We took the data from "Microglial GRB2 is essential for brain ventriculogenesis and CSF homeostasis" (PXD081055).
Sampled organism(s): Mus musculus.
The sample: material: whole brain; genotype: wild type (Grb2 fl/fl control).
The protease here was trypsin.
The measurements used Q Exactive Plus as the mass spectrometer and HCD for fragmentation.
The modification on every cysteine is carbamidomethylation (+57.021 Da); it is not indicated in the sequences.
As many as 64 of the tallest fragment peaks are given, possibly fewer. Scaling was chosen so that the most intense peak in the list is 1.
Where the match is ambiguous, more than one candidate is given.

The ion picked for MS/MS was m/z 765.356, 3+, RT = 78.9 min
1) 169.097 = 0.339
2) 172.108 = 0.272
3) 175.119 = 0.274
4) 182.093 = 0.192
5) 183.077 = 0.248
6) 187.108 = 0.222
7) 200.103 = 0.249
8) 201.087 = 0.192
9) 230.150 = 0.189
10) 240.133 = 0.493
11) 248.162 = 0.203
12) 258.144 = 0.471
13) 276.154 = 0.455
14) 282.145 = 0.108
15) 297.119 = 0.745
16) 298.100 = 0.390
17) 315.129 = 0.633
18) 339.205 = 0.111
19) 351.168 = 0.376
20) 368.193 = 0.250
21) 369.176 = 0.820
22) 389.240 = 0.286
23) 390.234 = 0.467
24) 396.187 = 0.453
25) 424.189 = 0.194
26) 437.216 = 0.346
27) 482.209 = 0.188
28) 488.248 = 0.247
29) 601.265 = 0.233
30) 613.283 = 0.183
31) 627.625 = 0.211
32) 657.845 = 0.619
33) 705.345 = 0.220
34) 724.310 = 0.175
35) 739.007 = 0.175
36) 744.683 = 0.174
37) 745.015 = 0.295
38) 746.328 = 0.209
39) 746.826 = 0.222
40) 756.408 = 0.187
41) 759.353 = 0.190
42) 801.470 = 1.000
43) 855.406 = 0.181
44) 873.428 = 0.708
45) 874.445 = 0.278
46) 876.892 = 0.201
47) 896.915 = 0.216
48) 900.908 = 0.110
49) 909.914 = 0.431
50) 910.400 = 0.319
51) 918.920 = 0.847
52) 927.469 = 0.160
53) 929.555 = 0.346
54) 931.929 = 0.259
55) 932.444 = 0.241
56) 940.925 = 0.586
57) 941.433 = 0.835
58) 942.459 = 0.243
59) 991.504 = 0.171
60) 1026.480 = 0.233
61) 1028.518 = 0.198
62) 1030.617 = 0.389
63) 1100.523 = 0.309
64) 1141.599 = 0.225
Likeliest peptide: QADVPAAVTDAAATTPAAEDAATK, carrying a potassium ion in place of a proton (+37.956 Da) at an undetermined site
Posterior probability: 0.40
Alternative assignments: something else [0.60]
Neutral mass: 2293.046 Da
Annotated peaks: 172.108 a2; 182.093 b2-H2O; 183.077 b2-NH3; 187.108 y4-NH3²⁺; 200.103 b2; 230.150 y2-H2O; 240.133 int PAA; 248.162 y2; 297.119 b3-H2O; 298.100 b3-NH3; 315.129 b3; 339.205 int VPAA; 369.176 int PAAE; 390.234 y4; 396.187 b4-H2O; 437.216 y9²⁺; 705.345 y7; 759.353 precursor-H2O³⁺; 855.406 y9-H2O; 873.428 y9; 931.929 y20-H2O²⁺; 940.925 y20²⁺; 941.433 y20²⁺ iso1